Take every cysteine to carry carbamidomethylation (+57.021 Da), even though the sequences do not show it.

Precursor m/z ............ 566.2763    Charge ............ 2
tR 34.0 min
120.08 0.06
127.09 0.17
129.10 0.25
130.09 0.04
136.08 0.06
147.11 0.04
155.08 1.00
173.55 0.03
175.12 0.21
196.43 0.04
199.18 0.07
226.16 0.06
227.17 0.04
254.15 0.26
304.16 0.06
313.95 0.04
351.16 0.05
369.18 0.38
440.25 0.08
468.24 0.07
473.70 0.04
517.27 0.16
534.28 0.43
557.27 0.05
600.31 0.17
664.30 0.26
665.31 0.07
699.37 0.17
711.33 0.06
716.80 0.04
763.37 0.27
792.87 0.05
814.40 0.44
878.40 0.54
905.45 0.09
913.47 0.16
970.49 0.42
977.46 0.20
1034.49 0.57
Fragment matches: 175.12 is y1 +R; 304.16 is y2 +E; 517.27 is y4 +NV; 664.30 is y5 +M[Oxidation]; 763.37 is y6 +V; 878.40 is y7 +D; 977.46 is y8 +V; 1034.49 is y9 +G; 155.08 is b2 +PG; 254.15 is b3 +V; 369.18 is b4 +D; 468.24 is b5 +V; 600.31 is y5-CH4SO; 699.37 is y6-CH4SO; 814.40 is y7-CH4SO; 913.47 is y8-CH4SO; 970.49 is y9-CH4SO; 351.16 is b4-H2O; 127.09 is a2; 226.16 is a3; 440.25 is a5; 534.28 is p-CH4SO 2+; 557.27 is p-H2O 2+
First choice: PGVDVM[Oxidation]NVER 99%
Modified residues: oxidation on M6
Formula: C46H78N14O17S
Calculated monoisotopic mass: 1130.5390 Da
Precursor error: -0.8 ppm
Matched intensity: 86%
Backbone bonds with an ion: 8 of 9
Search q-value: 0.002
Protein's organism: Caenorhabditis elegans
Measured neutral mass: 1130.538 Da

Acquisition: The sample originates from Caenorhabditis elegans. Experimental condition: material: embryos; treatment: heat stress (26 °C); extract: GFP-Trap immunoprecipitation. Enzymatic digestion was performed using trypsin. Instrument and fragmentation method: Orbitrap Exploris 480, HCD.